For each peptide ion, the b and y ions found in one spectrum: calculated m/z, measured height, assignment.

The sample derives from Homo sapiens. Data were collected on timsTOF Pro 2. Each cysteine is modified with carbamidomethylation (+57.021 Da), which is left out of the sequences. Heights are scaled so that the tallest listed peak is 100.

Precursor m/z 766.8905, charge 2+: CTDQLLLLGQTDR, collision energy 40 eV
391.194 65 y3
505.171 100 b4
576.274 75 y5
618.255 85 b5
689.358 75 y6
731.339 41 b6
802.442 65 y7
915.526 24 y8
1243.635 9 b11
1271.695 58 y11
1358.662 36 b12

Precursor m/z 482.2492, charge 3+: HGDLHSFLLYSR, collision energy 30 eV
262.151 29 y2
280.632 29 b5++
310.115 20 b3
324.148 40 b6++
397.683 22 b7++
423.199 70 b4
425.214 40 y3
443.245 22 y7++
454.225 21 b8++
511.775 26 y8++
538.298 65 y4
560.258 18 b5
568.317 19 y9++
592.298 12 b10++
625.830 26 y10++
647.290 29 b6
651.382 32 y5
654.341 22 y11++
794.358 21 b7
798.451 100 y6
885.483 46 y7
907.442 14 b8
1020.526 12 b9
1022.542 9 y8

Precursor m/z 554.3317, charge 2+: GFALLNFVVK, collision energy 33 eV
276.134 72 b3
345.250 21 y3
389.218 14 b4
492.318 28 y4
606.361 40 y5
719.445 100 y6
763.414 12 b7
832.529 32 y7
862.482 20 b8
903.566 23 y8

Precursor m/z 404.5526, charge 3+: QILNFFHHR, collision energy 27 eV
312.178 48 y2
372.190 40 y5++
429.212 54 y6++
449.237 91 y3
469.277 20 b4
485.754 45 y7++
596.305 100 y4
743.374 69 y5
857.417 41 y6
900.473 4 b7
970.501 12 y7
1083.585 23 y8

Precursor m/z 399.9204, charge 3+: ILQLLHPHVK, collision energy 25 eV
355.234 39 b3
480.293 51 y4
486.293 100 y8++
542.835 48 y9++
617.352 82 y5
730.436 24 y6
843.520 36 y7

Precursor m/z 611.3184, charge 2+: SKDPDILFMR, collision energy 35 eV
216.134 74 b2
331.161 33 b3
428.214 35 b4
453.228 28 y3
566.312 26 y4
656.325 22 b6
679.396 23 y5
769.409 17 b7
794.423 31 y6
891.476 100 y7
916.477 27 b8
1006.503 94 y8

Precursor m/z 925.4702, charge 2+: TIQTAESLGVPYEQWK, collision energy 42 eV
333.192 37 y2
343.198 73 b3
444.245 65 b4
461.251 63 y3
515.282 85 b5
590.293 78 y4
644.325 38 b6
731.357 100 b7
753.357 75 y5
844.441 61 b8
850.409 70 y6
901.463 78 b9
949.478 51 y7
1000.531 58 b10
1006.499 95 y8
1119.583 39 y9
1206.615 30 y10
1335.658 63 y11
1406.695 42 y12
1507.743 52 y13
1517.748 17 b14
1635.801 22 y14

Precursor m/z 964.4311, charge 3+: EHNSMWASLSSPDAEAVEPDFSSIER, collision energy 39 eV
304.162 53 y2
468.184 25 b4
472.190 58 b8++
475.733 100 y8++
540.254 30 y9++
572.248 48 b10++
591.310 13 y5
599.224 40 b5
625.307 64 y11++
689.828 38 y12++
721.804 37 b13++
738.378 12 y6
757.322 52 b14++
785.304 27 b6
821.844 50 b15++
831.386 21 y15++
856.341 50 b7
857.362 44 b16++
874.902 25 y16++
906.896 37 b17++
918.418 47 y17++
943.373 20 b8
950.458 75 y8
971.418 68 b18++
974.960 51 y18++
1056.457 29 b9
1079.500 41 y9
1143.489 30 b10
1178.569 27 y10
1194.508 26 b22++
1230.521 38 b11
1249.606 31 y11
1378.649 22 y12
1513.638 37 b14

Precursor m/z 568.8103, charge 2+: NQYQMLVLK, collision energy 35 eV
260.197 81 y2
359.265 88 y3
406.172 38 b3
472.349 100 y4
603.390 72 y5
731.448 78 y6
778.355 85 b6
877.424 53 b7
894.512 96 y7
1022.570 19 y8

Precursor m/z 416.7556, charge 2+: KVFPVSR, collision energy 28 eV
361.219 91 y3
375.239 78 b3
458.272 67 y4
605.341 65 y5
704.409 100 y6

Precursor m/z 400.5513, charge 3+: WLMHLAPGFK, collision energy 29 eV
294.181 100 y2
300.171 27 b2
351.203 48 y3
425.226 37 b7++
448.255 65 y4
507.284 42 y9++
519.293 69 y5
568.270 37 b4
632.377 28 y6
681.354 41 b5
752.391 27 b6
900.476 31 y8

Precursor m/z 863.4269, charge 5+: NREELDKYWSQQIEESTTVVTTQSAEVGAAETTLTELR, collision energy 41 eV
288.203 48 y2
400.194 28 b3
417.240 77 y7++
417.246 49 y3
518.293 77 y4
631.377 38 y5
642.321 5 b5
732.425 60 y6
757.348 58 b6
789.371 40 b12++
833.473 80 y7
838.429 100 y16++
885.442 58 b7
910.434 65 b14++
962.515 57 y8
1018.471 37 b16++
1033.552 38 y9
1048.506 26 b8
1104.589 37 y10
1119.519 58 b18++
1161.611 13 y11
1169.053 52 b19++
1218.588 86 b20++
1247.630 45 y24++
1321.617 19 b10